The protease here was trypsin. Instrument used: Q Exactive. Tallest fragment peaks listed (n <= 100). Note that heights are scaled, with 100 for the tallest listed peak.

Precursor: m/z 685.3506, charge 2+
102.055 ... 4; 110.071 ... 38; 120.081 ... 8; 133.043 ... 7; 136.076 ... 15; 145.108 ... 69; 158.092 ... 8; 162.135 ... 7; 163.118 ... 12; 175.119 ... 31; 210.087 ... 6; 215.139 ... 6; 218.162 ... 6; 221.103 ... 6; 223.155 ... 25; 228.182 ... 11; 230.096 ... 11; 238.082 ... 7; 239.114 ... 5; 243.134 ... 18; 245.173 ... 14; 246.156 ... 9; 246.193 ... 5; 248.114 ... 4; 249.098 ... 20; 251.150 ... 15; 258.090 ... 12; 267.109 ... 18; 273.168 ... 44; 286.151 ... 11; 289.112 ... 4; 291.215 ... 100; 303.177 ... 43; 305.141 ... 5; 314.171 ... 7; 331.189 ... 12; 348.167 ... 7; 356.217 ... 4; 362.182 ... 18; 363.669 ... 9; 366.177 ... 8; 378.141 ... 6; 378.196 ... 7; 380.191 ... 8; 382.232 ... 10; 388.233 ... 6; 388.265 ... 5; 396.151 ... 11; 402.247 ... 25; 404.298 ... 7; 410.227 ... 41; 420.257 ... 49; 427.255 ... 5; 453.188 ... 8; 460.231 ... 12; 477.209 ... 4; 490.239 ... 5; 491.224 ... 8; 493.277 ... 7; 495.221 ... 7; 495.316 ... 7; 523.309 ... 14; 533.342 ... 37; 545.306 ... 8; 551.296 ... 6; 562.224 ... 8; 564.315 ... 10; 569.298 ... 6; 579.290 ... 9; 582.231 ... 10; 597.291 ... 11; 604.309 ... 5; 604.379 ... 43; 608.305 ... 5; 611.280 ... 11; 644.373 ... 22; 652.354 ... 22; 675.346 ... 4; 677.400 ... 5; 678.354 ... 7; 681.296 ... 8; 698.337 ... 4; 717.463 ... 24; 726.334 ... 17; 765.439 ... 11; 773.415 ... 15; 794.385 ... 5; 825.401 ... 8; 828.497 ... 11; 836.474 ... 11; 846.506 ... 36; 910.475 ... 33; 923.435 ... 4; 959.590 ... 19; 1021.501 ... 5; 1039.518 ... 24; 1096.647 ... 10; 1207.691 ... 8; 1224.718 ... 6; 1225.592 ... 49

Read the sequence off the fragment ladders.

The precursor at m/z 685.3506, charge 2+, has a neutral mass of 1368.687 Da.

Starting from water plus a proton (19.018), the y series reads from the C-terminus:
y1 175.119: +156.101 = R
y2 303.177: +128.058 = Q
y4 545.306: +242.129 = possibly E + L/I (order not shown)
y5 644.373: +99.067 = V
y6 773.415: +129.042 = E
y7 910.475: +137.060 = H
y8 1039.518: +129.043 = E
MH+ - last y ion: 330.18 = W with the terminal +144.10

b ions in order from the N-terminus, measured from a proton (1.007):
b1 331.189: +330.182 = W with the terminal +144.10
b2 460.231: +129.042 = E
b3 597.291: +137.060 = H
b4 726.334: +129.043 = E
b5 825.401: +99.067 = V

That gives (+144.10)-WEHEV{242.129}QR; these steps do not settle the rest.

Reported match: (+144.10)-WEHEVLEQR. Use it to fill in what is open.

- LE: calculated 242.127, observed 242.129
Its calculated mass is 1368.691 Da, and the precursor gives 1368.687.

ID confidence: confident, 99%
Peak assignments:
m/z 102.055: E immonium
m/z 110.071: H immonium
m/z 145.108: whole tag
m/z 158.092: y(1)-NH3
m/z 175.119: y(1)
m/z 286.151: y(2)-NH3
m/z 303.177: y(2)
m/z 331.189: b(1)
m/z 348.167: HEV-H2O internal
m/z 363.669: b(4)^2+
m/z 366.177: HEV internal
m/z 378.141: EHE-H2O internal
m/z 396.151: EHE internal
m/z 460.231: b(2)
m/z 495.221: EHEV internal
m/z 545.306: y(4)
m/z 569.298: a(3)
m/z 597.291: b(3)
m/z 644.373: y(5)
m/z 698.337: a(4)
m/z 726.334: b(4)
m/z 773.415: y(6)
m/z 825.401: b(5)
m/z 910.475: y(7)
m/z 1021.501: y(8)-H2O
m/z 1039.518: y(8)